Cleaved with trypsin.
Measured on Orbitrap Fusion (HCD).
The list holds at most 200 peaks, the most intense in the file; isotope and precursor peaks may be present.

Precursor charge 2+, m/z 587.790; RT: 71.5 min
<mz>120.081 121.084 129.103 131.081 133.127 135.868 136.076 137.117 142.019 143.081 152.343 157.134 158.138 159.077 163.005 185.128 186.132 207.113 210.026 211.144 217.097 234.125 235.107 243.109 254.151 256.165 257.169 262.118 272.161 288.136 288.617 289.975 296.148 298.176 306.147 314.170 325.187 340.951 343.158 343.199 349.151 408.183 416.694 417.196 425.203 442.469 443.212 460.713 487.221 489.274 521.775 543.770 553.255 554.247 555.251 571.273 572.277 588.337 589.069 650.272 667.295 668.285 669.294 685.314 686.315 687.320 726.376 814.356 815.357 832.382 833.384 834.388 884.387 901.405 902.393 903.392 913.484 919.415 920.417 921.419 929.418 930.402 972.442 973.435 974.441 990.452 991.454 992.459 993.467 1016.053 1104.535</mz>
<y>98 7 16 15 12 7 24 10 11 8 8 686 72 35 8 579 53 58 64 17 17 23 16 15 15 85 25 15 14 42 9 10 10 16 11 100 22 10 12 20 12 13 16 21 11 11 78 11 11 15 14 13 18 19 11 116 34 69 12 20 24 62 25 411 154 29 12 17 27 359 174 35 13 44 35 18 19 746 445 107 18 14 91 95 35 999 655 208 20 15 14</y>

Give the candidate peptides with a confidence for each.
ALASFNQEER[Label:13C(6)15N(4)]
Conf.: confident, 99%

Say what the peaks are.
imm(F) 120.081
imm(F) iso1 121.084
internal AS-CO 131.081
a_2 157.134
a_2 iso1 158.138
internal AS 159.077
b_2 185.128
b_2 iso1 186.132
internal SF-CO 207.113
internal SF-H2O 217.097
internal FN-CO 234.125
internal SF 235.107
internal NQ 243.109
internal LAS-H2O 254.151
b_3 256.165
b_3 iso1 257.169
internal FN 262.118
internal LAS 272.161
internal ASF-H2O 288.136
internal ASF 306.147
y_2 314.170
b_4-H2O 325.187
y_5²⁺ 343.158
b_4 343.199
internal SFN 349.151
y_6-NH3²⁺ 408.183
y_6²⁺ 416.694
y_3-H2O 425.203
y_3 443.212
y_4-H2O 553.255
y_4-NH3 554.247
y_4-NH3 iso1 555.251
y_4 571.273
y_4 iso1 572.277
y_5-NH3 668.285
y_5-NH3 iso1 669.294
y_5 685.314
y_5 iso1 686.315
y_5 iso2 687.320
y_6-NH3 815.357
y_6 832.382
y_6 iso1 833.384
y_6 iso2 834.388
y_7-H2O 901.405
y_7-NH3 902.393
y_7-NH3 iso1 903.392
y_7 919.415
y_7 iso1 920.417
y_7 iso2 921.419
b_9-H2O 972.442
b_9 990.452
b_9 iso1 991.454
b_9 iso2 992.459
b_9 iso3 993.467